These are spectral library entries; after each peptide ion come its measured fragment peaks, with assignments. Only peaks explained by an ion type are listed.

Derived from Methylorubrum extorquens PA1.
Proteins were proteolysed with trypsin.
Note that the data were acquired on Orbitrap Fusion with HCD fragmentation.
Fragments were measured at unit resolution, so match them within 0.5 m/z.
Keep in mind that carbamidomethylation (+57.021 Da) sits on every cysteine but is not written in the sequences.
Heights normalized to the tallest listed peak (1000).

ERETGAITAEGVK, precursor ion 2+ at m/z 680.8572
129.19  235 [y1-H2O]
147.17  344 [y1]
246.26  96 [y2]
258.07  132 [a2]
303.24  200 [y3]
616.66  322 [y12 2+]
672.09  1000 [prec-H2O 2+]
717.45  209 [y7]
1058.63  244 [b10]
1059.58  85 [b10 isotope]
1075.65  81 [y11]
1214.61  120 [b12]
Est. probability: 99%

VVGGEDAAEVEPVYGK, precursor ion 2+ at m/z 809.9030
129.24  150 [y1-H2O]
136.10  91 [imm(Y)]
147.08  85 [y1]
171.20  1000 [a2]
187.14  89 [y2-NH3]
199.17  342 [b2]
204.15  192 [y2]
367.15  285 [y3]
442.13  76 [b5]
496.23  92 [y9 2+]
563.36  952 [y5]
564.34  125 [y5 isotope]
600.36  131 [a7]
674.37  236 [y6-H2O]
692.44  282 [y6]
711.17  95 [y14 2+]
760.44  103 [y15 2+]
791.48  373 [y7]
792.47  95 [y7 isotope]
801.04  85 [prec-H2O 2+]
828.50  108 [b9]
920.52  417 [y8]
991.69  553 [y9]
992.71  180 [y9 isotope]
1056.55  80 [b11]
1062.66  198 [y10]
1063.69  132 [y10 isotope]
1177.71  246 [y11]
1178.64  79 [y11 isotope]
1420.79  236 [y14]
1421.82  139 [y14 isotope]
Est. probability: 99%

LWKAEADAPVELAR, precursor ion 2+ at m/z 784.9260
159.13  80 [imm(W)]
272.27  217 [a2]
428.30  76 [b3]
499.41  223 [b4]
500.38  82 [b4 isotope]
571.41  79 [y11 2+]
628.42  68 [b5]
635.73  1000 [y12 2+]
681.50  77 [b6-H2O]
684.53  149 [y6]
728.70  131 [y13 2+]
755.47  406 [y7]
756.53  259 [y7 isotope]
870.57  348 [y8]
871.53  239 [y8 isotope]
885.41  92 [b8]
941.64  286 [y9]
942.62  177 [y9 isotope]
1070.69  300 [y10]
1141.69  442 [y11]
1269.72  68 [y12]
Est. probability: 99%

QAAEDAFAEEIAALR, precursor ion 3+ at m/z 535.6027
120.17  802 [imm(F)]
157.11  889 [y1-H2O]
175.23  368 [y1]
270.23  235 [y2-H2O]
288.13  205 [y2]
367.35  261 [b7 2+]
400.06  205 [b4]
430.21  1000 [y4]
531.67  206 [b10 2+]
543.49  395 [y5]
586.27  234 [b6]
672.35  312 [y6]
733.41  259 [b7]
801.55  446 [y7]
872.57  192 [y8]
Est. probability: 99%